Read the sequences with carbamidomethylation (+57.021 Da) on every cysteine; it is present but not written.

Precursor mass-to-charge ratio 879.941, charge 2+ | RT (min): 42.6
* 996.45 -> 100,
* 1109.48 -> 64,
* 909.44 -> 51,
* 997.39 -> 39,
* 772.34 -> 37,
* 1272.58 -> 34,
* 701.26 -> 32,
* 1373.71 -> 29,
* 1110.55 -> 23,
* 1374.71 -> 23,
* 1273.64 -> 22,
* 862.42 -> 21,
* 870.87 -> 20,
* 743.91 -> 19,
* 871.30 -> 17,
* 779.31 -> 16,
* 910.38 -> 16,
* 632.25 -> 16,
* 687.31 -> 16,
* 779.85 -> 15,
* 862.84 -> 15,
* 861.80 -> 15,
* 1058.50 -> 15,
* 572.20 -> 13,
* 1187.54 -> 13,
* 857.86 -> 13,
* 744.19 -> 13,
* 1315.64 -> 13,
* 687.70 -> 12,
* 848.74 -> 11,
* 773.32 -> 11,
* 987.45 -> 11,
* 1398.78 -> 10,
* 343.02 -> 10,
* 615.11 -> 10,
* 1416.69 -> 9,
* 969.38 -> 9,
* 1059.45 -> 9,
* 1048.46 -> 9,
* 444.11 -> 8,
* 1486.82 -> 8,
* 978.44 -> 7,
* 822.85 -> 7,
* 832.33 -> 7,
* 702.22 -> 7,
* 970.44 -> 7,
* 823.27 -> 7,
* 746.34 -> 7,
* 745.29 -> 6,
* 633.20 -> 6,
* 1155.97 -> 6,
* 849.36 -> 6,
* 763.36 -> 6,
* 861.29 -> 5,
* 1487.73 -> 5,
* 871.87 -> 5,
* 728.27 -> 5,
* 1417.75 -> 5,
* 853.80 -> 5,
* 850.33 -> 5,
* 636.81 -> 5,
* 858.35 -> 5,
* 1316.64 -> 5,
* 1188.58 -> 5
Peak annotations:
m/z 343.02: y3
m/z 444.11: y4
m/z 572.20: y5
m/z 632.25: b6-H2O
m/z 636.81: y11++
m/z 687.31: y12++
m/z 701.26: y6
m/z 702.22: y6 iso1
m/z 743.91: y13++
m/z 746.34: b7-NH3
m/z 763.36: b7
m/z 772.34: y7
m/z 773.32: y7 iso1
m/z 779.31: y14++
m/z 822.85: y15++
m/z 832.33: b8-H2O
m/z 870.87: prec-H2O++
m/z 909.44: y8
m/z 910.38: y8 iso1
m/z 969.38: b9-H2O
m/z 978.44: y9-H2O
m/z 987.45: b9
m/z 996.45: y9
m/z 997.39: y9 iso1
m/z 1058.50: b10
m/z 1059.45: b10 iso1
m/z 1109.48: y10
m/z 1110.55: y10 iso1
m/z 1187.54: b11
m/z 1188.58: b11 iso1
m/z 1272.58: y11
m/z 1273.64: y11 iso1
m/z 1315.64: b12
m/z 1316.64: b12 iso1
m/z 1373.71: y12
m/z 1374.71: y12 iso1
m/z 1416.69: b13
m/z 1417.75: b13 iso1
m/z 1486.82: y13
m/z 1487.73: y13 iso1
Peptide matches: {"NSALTYLSHAEQTPAR": "99%"}
Mods: none
Elemental formula: C75H119N23O26
Theoretical neutral mass: 1757.8697 Da
Share of listed intensity explained: 77%
Backbone bonds with an ion: 13 of 15
Order not shown by the fragments: P14-R16

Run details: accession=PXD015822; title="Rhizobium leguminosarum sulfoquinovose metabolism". Sampled organism(s): Rhizobium cf. leguminosarum. The study examines how Rhizobium leguminosarum metabolises sulfoquinovose by comparing whole-cell proteomes of cultures grown with and without sulfoquinovose. Five biological replicates per growth condition were analysed by label-free quantification. Experimental condition: material: whole cell lysate; treatment: sulfoquinovose. The protease used was trypsin. Measured on LTQ Orbitrap Elite (CID). Low-resolution MS/MS; allow 0.5 m/z on fragment masses.